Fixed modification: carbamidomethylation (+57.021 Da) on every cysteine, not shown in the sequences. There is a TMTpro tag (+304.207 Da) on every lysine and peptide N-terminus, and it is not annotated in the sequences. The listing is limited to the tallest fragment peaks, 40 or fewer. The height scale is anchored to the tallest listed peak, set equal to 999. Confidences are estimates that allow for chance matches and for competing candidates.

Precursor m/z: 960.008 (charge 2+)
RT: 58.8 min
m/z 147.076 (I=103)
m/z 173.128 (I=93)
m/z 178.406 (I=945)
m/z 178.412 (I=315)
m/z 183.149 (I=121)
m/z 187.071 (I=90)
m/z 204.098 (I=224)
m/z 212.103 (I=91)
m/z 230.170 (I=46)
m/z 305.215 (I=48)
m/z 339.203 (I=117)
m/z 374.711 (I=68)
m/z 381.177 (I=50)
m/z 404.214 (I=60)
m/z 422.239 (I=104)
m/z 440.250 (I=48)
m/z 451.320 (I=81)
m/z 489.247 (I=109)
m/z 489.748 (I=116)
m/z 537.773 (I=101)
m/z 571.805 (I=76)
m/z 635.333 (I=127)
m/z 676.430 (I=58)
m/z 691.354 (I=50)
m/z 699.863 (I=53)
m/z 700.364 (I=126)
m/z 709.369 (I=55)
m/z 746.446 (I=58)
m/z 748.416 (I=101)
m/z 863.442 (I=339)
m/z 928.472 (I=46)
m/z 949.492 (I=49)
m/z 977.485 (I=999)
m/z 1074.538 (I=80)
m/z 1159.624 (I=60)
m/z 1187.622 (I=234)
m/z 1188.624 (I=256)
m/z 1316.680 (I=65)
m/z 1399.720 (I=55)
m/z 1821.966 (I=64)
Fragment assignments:
  147.076 y1
  204.098 y2
  404.214 y4
  635.333 b3
  748.416 b4
  863.442 b5
  977.485 b6
  1074.538 b7
  1187.622 b8
  187.071 y2-NH3
  949.492 a6
  1159.624 a8
  212.103 int(NP)
  339.203 int(PIQ)
  440.250 int(PIQT)
  305.215 whole tag
  1188.624 b8 isotope
Possible peptides:
- SENLDNPIQTVSLGQ (prob. 99%)
Molecular formula: C75[13C]7H136N20[15N]2O30
Monoisotopic mass: 1917.9968 Da
Share of listed intensity explained: 51%
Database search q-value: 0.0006
Precursor neutral mass: 1918.001 Da
Termini: one end was not made by the enzyme
Residues whose order the peaks leave open: S1-N3, Q9-V11, S12-L13

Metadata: The sample was prepared from Homo sapiens. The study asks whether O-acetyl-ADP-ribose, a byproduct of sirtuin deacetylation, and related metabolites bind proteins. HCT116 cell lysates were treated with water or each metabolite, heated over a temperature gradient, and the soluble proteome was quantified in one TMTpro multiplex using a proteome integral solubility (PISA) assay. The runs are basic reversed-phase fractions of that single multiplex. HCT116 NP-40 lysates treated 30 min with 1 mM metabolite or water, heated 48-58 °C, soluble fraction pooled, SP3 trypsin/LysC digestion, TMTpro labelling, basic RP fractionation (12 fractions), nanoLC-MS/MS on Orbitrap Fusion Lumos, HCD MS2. Sample conditions: strain: HCT116; material: cell lysate; extract: soluble fraction after 48-58 °C heat gradient; multiplexed treatments: water control, O-acetyl-ADP-ribose, ADP-ribose, nicotinamide, NAD, AMP (1 mM each). Protein digestion was performed with trypsin. Mass spectrometer Orbitrap Fusion Lumos, fragmentation HCD.